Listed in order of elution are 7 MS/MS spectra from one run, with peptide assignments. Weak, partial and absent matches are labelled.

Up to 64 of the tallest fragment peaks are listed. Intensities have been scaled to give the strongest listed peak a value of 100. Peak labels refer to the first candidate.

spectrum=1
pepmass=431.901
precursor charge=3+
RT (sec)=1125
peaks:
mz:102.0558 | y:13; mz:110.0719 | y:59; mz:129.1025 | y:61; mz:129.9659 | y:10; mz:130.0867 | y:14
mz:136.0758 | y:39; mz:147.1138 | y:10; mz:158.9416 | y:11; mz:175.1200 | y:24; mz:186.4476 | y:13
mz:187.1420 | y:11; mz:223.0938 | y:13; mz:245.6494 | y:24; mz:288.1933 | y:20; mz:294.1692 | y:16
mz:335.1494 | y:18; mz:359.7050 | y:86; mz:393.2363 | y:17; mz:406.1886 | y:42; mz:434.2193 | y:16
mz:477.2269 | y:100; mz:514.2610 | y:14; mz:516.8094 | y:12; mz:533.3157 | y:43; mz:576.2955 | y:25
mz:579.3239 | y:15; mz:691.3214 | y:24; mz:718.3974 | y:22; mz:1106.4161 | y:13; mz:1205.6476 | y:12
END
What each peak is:
175.1200  y1
406.1886  y3
477.2269  y4
576.2955  y5
691.3214  y6
294.1692  b2
393.2363  b3
245.6494  b4++
718.3974  b6
359.7050  b6++
110.0719  imm. H
Ranked matches:
* HRVPLDVAC(cam)AR | high, 99%
PTMs: carbamidomethylation on C9 | Measured neutral mass: 1292.681 Da | Order taken from the database: H1-R2, C9-A10

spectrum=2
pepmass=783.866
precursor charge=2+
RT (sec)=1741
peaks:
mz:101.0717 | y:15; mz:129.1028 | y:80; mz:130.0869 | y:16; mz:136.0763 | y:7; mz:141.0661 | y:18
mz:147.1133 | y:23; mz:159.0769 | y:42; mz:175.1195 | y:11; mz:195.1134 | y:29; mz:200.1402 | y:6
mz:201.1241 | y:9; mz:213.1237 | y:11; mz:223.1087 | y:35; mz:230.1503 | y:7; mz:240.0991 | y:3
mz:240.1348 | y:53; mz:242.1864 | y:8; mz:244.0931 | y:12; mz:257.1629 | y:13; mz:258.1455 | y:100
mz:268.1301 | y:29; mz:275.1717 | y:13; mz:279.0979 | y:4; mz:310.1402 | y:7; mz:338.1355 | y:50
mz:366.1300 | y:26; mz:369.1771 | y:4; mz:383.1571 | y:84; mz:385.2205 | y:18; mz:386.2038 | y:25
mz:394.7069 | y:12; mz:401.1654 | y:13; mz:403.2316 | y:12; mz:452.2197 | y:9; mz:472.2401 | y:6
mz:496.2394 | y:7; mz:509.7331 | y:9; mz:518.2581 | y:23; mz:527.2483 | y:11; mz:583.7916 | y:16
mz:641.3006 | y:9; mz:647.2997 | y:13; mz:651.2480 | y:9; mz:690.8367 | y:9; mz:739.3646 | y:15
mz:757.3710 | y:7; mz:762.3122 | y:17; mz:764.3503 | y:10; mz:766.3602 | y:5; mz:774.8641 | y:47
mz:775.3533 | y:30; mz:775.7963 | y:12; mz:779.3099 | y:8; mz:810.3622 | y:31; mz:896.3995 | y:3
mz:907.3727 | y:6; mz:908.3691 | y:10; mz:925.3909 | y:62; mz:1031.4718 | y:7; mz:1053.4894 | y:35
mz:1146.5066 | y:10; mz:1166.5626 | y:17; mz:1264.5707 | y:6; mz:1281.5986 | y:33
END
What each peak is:
147.1133  y1
275.1717  y2
403.2316  y3
518.2581  y4
647.2997  y5
810.3622  y6
925.3909  y7
1053.4894  y8
527.2483  y8++
1166.5626  y9
583.7916  y9++
1281.5986  y10
641.3006  y10++
690.8367  y11++
401.1654  b3
757.3710  b6
129.1028  y1-H2O
130.0869  y1-NH3
257.1629  y2-H2O
385.2205  y3-H2O
386.2038  y3-NH3
907.3727  y7-H2O
908.3691  y7-NH3
1264.5707  y10-NH3
268.1301  b2-H2O
383.1571  b3-H2O
496.2394  b4-H2O
739.3646  b6-H2O
1031.4718  b8-H2O
1146.5066  b9-H2O
159.0769  a1
258.1455  a2
774.8641  precursor-H2O++
775.3533  precursor-NH3++
242.1864  internal LK
244.0931  internal DQ
279.0979  internal DY
472.2401  internal DLKD
101.0717  imm. Q
136.0763  imm. Y
Ranked matches:
* (cam)-EVDLKDYEDQQK | low, 50%
* E(cam)VDLKDYEDQQK | very low, 35%
Measured neutral mass: 1565.717 Da

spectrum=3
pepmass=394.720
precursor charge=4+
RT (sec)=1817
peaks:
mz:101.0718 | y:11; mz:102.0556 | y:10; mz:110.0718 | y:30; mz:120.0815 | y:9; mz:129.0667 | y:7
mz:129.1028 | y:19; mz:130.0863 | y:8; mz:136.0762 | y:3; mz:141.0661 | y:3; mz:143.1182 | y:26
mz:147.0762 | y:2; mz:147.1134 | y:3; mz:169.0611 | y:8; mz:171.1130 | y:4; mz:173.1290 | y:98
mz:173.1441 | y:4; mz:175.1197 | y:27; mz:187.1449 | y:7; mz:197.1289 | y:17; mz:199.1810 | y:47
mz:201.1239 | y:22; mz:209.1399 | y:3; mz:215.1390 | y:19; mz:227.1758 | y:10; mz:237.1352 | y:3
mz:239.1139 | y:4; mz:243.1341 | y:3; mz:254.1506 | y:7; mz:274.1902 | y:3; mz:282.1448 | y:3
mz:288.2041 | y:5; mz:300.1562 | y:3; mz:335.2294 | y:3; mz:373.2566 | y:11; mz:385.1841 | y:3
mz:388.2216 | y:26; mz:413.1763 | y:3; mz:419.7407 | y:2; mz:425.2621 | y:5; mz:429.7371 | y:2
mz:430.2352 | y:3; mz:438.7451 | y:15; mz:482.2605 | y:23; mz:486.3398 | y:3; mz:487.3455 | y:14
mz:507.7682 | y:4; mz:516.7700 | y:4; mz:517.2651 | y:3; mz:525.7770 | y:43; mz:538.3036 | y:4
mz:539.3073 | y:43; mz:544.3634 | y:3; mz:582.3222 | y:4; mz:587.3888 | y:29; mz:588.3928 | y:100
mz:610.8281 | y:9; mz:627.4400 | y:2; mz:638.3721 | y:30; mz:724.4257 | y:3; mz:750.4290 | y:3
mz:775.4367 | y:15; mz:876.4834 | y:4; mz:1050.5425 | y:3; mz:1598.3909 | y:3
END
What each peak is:
175.1197  y1
288.2041  y2
425.2621  y3
539.3073  y4
638.3721  y5
775.4367  y6
388.2216  y6++
876.4834  y7
438.7451  y7++
482.2605  y8++
1050.5425  y9
525.7770  y9++
582.3222  y10++
610.8281  y11++
227.1758  b2
429.7371  y7-H2O++
430.2352  y7-NH3++
516.7700  y9-H2O++
517.2651  y9-NH3++
199.1810  a2
143.1182  internal GI-CO
171.1130  internal GI
173.1290  internal IS-CO
201.1239  internal IS
209.1399  internal HV-CO
215.1390  internal LE-CO
237.1352  internal HV
239.1139  internal TH
243.1341  internal LE
282.1448  internal LEG-H2O
300.1562  internal LEG
413.1763  internal SSTH
102.0556  imm. E
110.0718  imm. H
Ranked matches:
* LLEGISSTHVNHLR | high, 99%
PTMs: none | Measured neutral mass: 1574.851 Da | Order taken from the database: none

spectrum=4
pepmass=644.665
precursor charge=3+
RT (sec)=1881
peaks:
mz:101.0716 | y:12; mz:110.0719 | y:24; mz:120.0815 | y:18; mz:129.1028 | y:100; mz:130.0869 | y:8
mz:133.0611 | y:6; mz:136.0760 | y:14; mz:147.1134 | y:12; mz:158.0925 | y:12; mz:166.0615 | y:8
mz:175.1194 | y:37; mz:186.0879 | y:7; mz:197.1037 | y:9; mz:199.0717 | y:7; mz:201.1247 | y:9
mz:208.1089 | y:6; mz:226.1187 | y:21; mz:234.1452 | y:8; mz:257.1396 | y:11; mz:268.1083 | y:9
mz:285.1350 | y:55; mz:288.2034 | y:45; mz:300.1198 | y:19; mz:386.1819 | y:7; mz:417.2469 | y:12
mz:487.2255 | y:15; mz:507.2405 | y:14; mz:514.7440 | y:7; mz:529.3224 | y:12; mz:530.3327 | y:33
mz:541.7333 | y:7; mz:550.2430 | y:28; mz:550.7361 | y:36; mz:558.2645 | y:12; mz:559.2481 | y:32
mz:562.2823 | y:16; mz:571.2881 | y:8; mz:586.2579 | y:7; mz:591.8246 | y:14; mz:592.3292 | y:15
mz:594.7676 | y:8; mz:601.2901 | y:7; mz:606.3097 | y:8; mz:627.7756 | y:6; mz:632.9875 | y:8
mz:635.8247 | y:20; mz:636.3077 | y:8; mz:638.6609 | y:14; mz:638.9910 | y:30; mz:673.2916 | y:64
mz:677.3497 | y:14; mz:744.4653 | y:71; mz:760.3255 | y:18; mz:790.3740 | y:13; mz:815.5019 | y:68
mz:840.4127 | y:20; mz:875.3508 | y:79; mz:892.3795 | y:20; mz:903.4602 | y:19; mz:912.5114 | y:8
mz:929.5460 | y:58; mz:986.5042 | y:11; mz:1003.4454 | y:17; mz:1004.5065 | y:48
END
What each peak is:
175.1194  y1
288.2034  y2
417.2469  y3
530.3327  y4
744.4653  y6
815.5019  y7
929.5460  y8
529.3224  y9++
487.2255  b4
558.2645  b5
673.2916  b6
760.3255  b7
875.3508  b8
1003.4454  b9
559.2481  b10++
594.7676  b11++
158.0925  y1-NH3
912.5114  y8-NH3
550.2430  b10-H2O++
550.7361  b10-NH3++
586.2579  b11-NH3++
638.6609  precursor-H2O+++
638.9910  precursor-NH3+++
186.0879  internal NA
Ranked matches:
* (cam)-GRSEADSDKNATILELR | low, 50%
* GRSE(cam)ADSDKNATILELR | very low, 15%
Measured neutral mass: 1930.973 Da

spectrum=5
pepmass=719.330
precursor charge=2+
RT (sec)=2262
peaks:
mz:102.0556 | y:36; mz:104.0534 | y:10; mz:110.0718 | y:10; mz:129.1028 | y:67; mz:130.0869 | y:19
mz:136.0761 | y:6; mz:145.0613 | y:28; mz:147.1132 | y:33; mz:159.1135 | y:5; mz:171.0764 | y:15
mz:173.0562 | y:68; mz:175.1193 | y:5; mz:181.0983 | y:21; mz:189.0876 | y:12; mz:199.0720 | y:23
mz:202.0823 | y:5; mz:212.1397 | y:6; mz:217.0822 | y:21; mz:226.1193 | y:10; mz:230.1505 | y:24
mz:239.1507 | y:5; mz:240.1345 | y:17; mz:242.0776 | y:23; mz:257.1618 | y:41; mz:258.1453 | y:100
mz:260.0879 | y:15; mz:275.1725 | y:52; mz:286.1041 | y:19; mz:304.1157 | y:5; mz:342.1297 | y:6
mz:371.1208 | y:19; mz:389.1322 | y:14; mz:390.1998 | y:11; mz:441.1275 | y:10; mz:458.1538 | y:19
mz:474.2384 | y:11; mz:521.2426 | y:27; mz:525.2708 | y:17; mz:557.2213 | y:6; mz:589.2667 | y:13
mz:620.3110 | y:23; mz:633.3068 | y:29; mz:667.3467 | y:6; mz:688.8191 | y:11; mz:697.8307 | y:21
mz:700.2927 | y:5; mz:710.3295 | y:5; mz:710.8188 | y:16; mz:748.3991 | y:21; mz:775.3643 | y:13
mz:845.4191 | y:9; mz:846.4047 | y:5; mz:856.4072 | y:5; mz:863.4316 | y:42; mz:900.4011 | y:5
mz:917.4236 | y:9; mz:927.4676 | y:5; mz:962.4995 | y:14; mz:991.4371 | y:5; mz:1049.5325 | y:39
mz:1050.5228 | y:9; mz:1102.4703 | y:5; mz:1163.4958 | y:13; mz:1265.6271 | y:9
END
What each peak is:
147.1132  y1
275.1725  y2
390.1998  y3
521.2426  y4
620.3110  y5
748.3991  y6
863.4316  y7
962.4995  y8
1049.5325  y9
525.2708  y9++
633.3068  y11++
173.0562  b1
260.0879  b2
389.1322  b3
917.4236  b8
1163.4958  b10
129.1028  y1-H2O
130.0869  y1-NH3
257.1618  y2-H2O
258.1453  y2-NH3
845.4191  y7-H2O
846.4047  y7-NH3
242.0776  b2-H2O
371.1208  b3-H2O
458.1538  b4-H2O
557.2213  b5-H2O
900.4011  b8-NH3
145.0613  a1
710.3295  precursor-H2O++
710.8188  precursor-NH3++
189.0876  internal SE-CO
199.0720  internal SE-H2O
217.0822  internal SE
286.1041  internal SES-H2O
304.1157  internal SES
474.2384  internal DKVM
102.0556  imm. E
104.0534  imm. M
Ranked matches:
* (carb)-ESESVDKVMDQK | fairly high, 90%
PTMs: carbamylation on the N-terminus | Measured neutral mass: 1436.645 Da | Order taken from the database: none

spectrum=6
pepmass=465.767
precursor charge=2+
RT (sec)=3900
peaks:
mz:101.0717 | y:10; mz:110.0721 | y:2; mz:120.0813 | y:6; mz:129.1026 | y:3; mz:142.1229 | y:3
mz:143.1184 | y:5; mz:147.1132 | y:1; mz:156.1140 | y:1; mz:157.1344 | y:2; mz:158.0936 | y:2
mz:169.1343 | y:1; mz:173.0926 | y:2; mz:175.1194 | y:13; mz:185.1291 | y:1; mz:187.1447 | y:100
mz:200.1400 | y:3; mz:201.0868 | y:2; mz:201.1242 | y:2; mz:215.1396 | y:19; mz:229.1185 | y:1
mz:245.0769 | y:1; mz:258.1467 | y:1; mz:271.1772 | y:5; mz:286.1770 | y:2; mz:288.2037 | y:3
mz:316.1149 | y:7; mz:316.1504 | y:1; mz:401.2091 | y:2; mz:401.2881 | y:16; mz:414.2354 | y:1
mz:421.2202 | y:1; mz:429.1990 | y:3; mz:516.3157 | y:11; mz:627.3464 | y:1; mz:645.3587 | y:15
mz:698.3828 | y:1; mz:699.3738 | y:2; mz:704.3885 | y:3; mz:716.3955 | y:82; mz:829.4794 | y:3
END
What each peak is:
175.1194  y1
288.2037  y2
401.2881  y3
516.3157  y4
645.3587  y5
716.3955  y6
829.4794  y7
215.1396  b2
286.1770  b3
158.0936  y1-NH3
271.1772  y2-NH3
627.3464  y5-H2O
698.3828  y6-H2O
699.3738  y6-NH3
187.1447  a2
157.1344  internal LA-CO
173.0926  internal AE-CO
185.1291  internal LA
201.0868  internal AE
201.1242  internal DI-CO
229.1185  internal DI
245.0769  internal ED
316.1149  internal AED
429.1990  internal LAED
Ranked matches:
* TLAEDILR | high, 99%
PTMs: none | Measured neutral mass: 929.519 Da | Order taken from the database: none

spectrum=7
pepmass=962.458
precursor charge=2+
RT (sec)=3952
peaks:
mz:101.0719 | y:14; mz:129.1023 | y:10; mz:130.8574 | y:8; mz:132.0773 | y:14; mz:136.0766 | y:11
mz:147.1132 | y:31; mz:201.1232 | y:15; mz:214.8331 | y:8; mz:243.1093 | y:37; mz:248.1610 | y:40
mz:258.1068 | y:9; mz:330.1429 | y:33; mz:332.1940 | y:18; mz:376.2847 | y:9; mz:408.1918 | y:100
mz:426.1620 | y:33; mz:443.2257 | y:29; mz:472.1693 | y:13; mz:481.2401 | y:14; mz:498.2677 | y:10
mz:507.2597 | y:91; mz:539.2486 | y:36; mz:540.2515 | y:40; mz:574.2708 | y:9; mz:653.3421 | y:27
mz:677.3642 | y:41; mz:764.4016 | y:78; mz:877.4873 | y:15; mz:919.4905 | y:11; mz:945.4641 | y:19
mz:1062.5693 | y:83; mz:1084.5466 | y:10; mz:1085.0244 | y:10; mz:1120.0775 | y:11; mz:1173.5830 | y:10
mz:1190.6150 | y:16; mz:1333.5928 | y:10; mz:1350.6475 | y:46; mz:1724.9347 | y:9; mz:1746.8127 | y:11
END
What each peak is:
147.1132  y1
248.1610  y2
408.1918  y3
507.2597  y4
677.3642  y6
764.4016  y7
877.4873  y8
1062.5693  y10
1190.6150  y11
1350.6475  y12
201.1232  b2
443.2257  b4
574.2708  b5
129.1023  y1-H2O
1173.5830  y11-NH3
243.1093  internal NQ
330.1429  internal SNQ
101.0719  imm. Q
Ranked matches:
* ISNQMC(cam)QGQLSGIVC(cam)TK | high, 99%
PTMs: carbamidomethylation on C6 and carbamidomethylation on C15 | Measured neutral mass: 1922.901 Da | Order taken from the database: I1-S2, N3-Q4, G8-Q9, G12-I13

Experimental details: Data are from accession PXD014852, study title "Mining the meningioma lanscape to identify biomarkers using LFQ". In terms of species, the sample is from Homo sapiens. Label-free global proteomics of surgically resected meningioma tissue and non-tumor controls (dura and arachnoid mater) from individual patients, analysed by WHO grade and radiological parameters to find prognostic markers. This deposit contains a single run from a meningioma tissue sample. Experimental condition: material: brain tumor tissue; clinical group: meningioma. The digesting enzyme was trypsin. Instrument and fragmentation method: Q Exactive, HCD.